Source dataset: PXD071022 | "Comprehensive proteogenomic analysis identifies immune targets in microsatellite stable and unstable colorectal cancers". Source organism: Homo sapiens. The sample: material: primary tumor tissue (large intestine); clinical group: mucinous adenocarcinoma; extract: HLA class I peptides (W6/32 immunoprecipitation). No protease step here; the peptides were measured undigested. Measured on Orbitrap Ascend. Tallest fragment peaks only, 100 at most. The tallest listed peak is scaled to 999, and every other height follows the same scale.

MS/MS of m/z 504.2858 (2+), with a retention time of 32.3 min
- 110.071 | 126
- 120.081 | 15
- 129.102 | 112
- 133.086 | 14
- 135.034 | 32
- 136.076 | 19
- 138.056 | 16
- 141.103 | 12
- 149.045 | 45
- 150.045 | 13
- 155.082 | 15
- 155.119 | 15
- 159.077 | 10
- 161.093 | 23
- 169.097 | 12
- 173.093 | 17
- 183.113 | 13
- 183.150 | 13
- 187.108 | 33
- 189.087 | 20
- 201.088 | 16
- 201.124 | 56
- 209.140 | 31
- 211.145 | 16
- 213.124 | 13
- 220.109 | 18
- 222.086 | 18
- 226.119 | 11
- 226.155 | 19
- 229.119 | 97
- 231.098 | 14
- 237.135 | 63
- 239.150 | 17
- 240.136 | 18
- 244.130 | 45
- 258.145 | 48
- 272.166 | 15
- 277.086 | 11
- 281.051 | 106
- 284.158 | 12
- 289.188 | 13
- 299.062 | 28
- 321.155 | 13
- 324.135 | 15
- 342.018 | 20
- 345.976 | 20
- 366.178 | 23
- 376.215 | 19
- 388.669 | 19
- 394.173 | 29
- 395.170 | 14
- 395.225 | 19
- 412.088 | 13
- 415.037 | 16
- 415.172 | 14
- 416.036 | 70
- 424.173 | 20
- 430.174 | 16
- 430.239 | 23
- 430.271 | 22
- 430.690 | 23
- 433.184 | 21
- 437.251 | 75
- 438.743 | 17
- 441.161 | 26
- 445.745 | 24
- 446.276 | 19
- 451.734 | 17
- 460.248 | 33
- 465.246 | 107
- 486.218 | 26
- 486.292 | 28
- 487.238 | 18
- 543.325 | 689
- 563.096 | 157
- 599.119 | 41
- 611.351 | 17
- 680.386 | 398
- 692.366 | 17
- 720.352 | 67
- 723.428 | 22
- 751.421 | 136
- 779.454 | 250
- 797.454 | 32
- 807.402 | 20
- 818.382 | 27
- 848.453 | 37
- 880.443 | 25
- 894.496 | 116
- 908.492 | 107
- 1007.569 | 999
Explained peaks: 446.28 (y4), 543.33 (y5), 272.17 (y5^2), 680.39 (y6), 779.45 (y7), 908.49 (y8), 229.12 (b2), 465.25 (b4), 395.23 (b7^2), 438.74 (b8^2), 445.75 (y8-H2O^2), 201.12 (a2), 437.25 (a4), 1007.57 (parent), 366.18 (internal EVH), 110.07 (imm. H)
Peptide candidates:
#1 VEVHPARSI - near certain
Modified residues: none; Molecular formula: C44H74N14O13; Calculated monoisotopic mass: 1006.5560 Da; Mass error: +1.1 ppm; Share of listed intensity explained: 58%; Bond coverage: 7 of 8; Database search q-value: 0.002; Source protein: Basement membrane-specific heparan sulfate proteoglycan core protein (HSPG2, P98160); Species: Homo sapiens; Observed mass: 1006.557 Da
Probably mixed in: KEYDALKAA [z=2] - 161.09 (y2), 258.15 (b2), 289.19 (y3), 720.35 (b6), 848.45 (b7), 880.44 (y8)